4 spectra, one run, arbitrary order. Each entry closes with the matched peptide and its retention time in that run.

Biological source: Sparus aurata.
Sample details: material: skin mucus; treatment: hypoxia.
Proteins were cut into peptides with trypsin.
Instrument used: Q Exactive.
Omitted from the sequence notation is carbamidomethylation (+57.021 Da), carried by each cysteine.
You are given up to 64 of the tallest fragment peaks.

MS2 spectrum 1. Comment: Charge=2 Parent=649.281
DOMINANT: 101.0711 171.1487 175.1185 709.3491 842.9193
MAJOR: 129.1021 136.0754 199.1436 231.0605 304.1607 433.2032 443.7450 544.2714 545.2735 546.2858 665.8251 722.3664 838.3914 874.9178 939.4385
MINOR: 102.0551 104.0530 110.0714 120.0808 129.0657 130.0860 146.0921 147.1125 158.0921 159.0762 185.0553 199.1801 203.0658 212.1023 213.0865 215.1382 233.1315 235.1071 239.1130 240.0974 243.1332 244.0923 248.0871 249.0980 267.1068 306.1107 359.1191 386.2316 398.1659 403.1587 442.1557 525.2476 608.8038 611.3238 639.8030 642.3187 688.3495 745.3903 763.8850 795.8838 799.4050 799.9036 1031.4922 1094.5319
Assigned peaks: immonium Q (101.07) | immonium E (102.06) | immonium Y (136.08) | y1-NH3 (158.09) | y1 (175.12) | a2 (203.07) | b2 (231.06) | y2 (304.16) | b3 (359.12) | y3 (433.20) | b4-H2O (442.16) | y8-H2O++ (525.25) | y4 (546.29) | y5 (709.35) | y6 (838.39) | y7 (939.44)
Ranking:
1. DDQTEYLEER, probability 99%
tR = 48.8 min

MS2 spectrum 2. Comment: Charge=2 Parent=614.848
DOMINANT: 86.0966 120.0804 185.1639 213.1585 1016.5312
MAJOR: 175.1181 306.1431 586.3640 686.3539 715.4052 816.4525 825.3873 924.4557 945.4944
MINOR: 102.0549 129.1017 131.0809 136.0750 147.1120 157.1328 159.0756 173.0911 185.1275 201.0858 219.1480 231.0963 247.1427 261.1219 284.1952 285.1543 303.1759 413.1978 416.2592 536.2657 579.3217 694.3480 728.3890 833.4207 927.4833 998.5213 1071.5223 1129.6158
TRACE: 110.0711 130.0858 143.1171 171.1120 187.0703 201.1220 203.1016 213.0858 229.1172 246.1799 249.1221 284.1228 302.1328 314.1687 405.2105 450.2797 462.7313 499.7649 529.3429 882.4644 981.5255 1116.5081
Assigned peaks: immonium L/I (86.10) | immonium E (102.05) | int. GI-CO (143.12) | int. LA-CO (157.13) | int. GI (171.11) | int. AE-CO (173.09) | y1 (175.12) | int. LA (185.13) | a2 (185.16) | int. EG (187.07) | int. AE (201.09) | int. ET-CO (203.10) | int. ET-H2O (213.09) | b2 (213.16) | int. ET (231.10) | int. AET-H2O (284.12) | b3 (284.20) | int. AET (302.13) | y2 (303.18) | int. LAE (314.17) | y3 (416.26) | y9-H2O++ (499.76) | y4 (529.34) | y5 (586.36) | y6 (715.41) | y7 (816.45) | y8-H2O (927.48) | y8 (945.49) | y9-H2O (998.52) | y9 (1016.53) | y10 (1129.62)
Ranking:
1. VLAETEGILQR, probability 99%
Another precursor seems to contribute: SAFVMDEFKR, 2+, precursor 615.30. Ions: b2 (159.08) | b3 (306.14) | b4 (405.21) | y3 (450.28) | y4 (579.32) | y5 (694.35) | y6 (825.39) | y7 (924.46) | y8 (1071.52)
tR = 67.2 min

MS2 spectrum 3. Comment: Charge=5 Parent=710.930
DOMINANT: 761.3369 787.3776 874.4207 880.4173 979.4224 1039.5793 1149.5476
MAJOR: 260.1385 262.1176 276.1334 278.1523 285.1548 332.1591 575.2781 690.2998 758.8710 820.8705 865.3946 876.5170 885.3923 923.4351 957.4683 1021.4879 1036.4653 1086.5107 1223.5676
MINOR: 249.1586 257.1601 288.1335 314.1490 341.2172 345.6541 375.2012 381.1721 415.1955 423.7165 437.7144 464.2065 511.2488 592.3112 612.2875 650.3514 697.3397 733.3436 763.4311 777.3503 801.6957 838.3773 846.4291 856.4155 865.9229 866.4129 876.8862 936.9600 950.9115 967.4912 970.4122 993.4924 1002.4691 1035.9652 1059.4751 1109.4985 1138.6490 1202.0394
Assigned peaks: int. FQ (276.13) | y2 (278.15) | int. PSF-H2O (314.15) | int. PSF (332.16) | b5++ (345.65) | b6++ (381.17) | b7++ (437.71) | b3 (464.21) | b8++ (511.25) | b9++ (575.28) | y5 (592.31) | y10++ (612.29) | b5 (690.30) | y12++ (697.34) | a6 (733.34) | b6 (761.34) | y13++ (777.35) | y14++ (820.87) | a7 (846.43) | y7 (856.42) | b22+++ (865.39) | b7 (874.42) | y15-NH3++ (876.89) | y15++ (885.39) | y16++ (950.91) | y8 (957.47) | y17-H2O++ (970.41) | y17++ (979.42) | a8 (993.49) | b8 (1021.49) | y18++ (1035.97) | y18++ isotope (1036.47) | y9 (1086.51) | y19++ (1109.50) | b9 (1149.55) | y10 (1223.57)
Ranking:
1. FRCPEALFQPSFLGMESCGIHETTYNSIMK, probability 98%
tR = 144.0 min

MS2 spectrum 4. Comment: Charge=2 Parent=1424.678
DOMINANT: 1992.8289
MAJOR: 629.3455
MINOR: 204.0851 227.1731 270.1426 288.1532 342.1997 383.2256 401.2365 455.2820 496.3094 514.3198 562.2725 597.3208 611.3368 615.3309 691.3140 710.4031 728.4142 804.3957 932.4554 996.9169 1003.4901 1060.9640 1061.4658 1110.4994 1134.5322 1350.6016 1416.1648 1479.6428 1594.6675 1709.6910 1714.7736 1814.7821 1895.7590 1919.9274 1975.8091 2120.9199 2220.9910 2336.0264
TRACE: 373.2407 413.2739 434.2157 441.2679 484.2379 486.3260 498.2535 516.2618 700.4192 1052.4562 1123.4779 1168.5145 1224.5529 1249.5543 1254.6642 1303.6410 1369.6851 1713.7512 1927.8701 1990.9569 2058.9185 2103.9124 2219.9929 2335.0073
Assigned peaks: int. IL (227.17) | b3-H2O (270.14) | b3 (288.15) | int. LLD (342.20) | a4 (373.24) | b4-H2O (383.23) | b4 (401.24) | y3 (434.22) | int. LLDV (441.27) | int. ILLD (455.28) | a5 (486.33) | b5-H2O (496.31) | b5 (514.32) | y4 (562.27) | b6-H2O (611.34) | b6 (629.35) | y5 (691.31) | a7 (700.42) | b7-H2O (710.40) | b7 (728.41) | y6 (804.40) | y7 (932.46) | y16++ (996.92) | y8 (1003.49) | y17-NH3++ (1052.46) | y17++ (1060.96) | y17++ isotope (1061.47) | y18++ (1110.50) | y9 (1134.53) | y20++ (1224.55) | y10 (1249.55) | b11 (1254.66) | y11 (1350.60) | b12 (1369.69) | precursor-NH3++ (1416.16) | y12 (1479.64) | y13 (1594.67) | y14 (1709.69) | y15 (1895.76) | y16-NH3 (1975.81) | y16 (1992.83) | y17-NH3 (2103.91) | y17 (2120.92) | y18 (2219.99) | y18 isotope (2220.99) | y19 (2335.01) | y19 isotope (2336.03)
Ranking:
1. SSILLDVKPWDDETDMAQLEQCVR, probability 99%
tR = 141.2 min